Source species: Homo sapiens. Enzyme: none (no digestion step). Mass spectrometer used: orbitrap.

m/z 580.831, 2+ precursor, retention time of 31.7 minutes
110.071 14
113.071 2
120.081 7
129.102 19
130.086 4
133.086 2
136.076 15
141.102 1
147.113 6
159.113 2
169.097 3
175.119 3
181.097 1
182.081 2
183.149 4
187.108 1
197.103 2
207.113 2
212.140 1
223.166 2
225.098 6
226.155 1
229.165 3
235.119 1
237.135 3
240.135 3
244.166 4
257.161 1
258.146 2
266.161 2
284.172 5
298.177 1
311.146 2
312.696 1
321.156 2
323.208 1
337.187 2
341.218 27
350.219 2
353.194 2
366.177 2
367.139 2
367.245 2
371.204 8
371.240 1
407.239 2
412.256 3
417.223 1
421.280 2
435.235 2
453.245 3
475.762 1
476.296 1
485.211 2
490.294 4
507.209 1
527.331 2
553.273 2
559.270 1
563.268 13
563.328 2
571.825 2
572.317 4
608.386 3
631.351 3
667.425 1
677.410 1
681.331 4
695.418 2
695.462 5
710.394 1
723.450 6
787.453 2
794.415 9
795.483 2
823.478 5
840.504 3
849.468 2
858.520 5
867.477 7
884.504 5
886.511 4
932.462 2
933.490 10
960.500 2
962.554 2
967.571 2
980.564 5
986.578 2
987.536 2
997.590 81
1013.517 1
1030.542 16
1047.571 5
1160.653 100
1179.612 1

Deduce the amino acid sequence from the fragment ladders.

Precursor m/z = 580.831, charge = 2+, neutral mass = 1159.647 Da.

y series, read from the C-terminus, beginning at water plus a proton (19.018):
y1 182.081: +163.063 = Y
y ion 553.273: +371.192 = a gap that this step does not resolve
y ion 681.331: +128.058 = Q
y ion 794.415: +113.084 = L/I
y ion 1047.571: +253.156 = a mass that would fit P + R
What remains between the final y ion and the whole peptide (MH+)? 113.08 = L/I

b series, N-terminal residue first, counted from a proton (1.007):
b ion 367.245: +366.238 = a gap that this step does not resolve
b ion 608.386: +241.141 = a mass that would fit L/I + Q
b ion 695.418: +87.032 = S
b ion 823.478: +128.060 = Q
Delta mass, final b ion to full peptide (MH+ minus water): 319.17 = a mass that would fit R + Y

Across the two ladders, b 823.478 to the complement of y 182.081: 156.10 = R

These steps get as far as L{253.156}LQSQRY, leaving the gaps open. Each L may be isoleucine.

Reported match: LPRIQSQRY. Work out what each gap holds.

The gap of 253.156 is PR, calculated 253.154.
Peptide mass: 1159.646 Da (calculated).

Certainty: 99%
Peak identities: y1 at 182.081; y4 at 553.273; y5 at 681.331; y6 at 794.415; y7++ at 475.762; y8 at 1047.571; b3 at 367.245; b5 at 608.386; b6 at 695.418; b7 at 823.478; b8++ at 490.294; y2-NH3 at 321.156; y7-NH3 at 933.490; y8-NH3 at 1030.542; b3-NH3 at 350.219; b6-H2O at 677.410; b8-NH3 at 962.554; a2 at 183.149; a6 at 667.425; a7 at 795.483; precursor-H2O++ at 571.825; precursor-NH3++ at 572.317; precursor at 1160.653; immonium Y at 136.076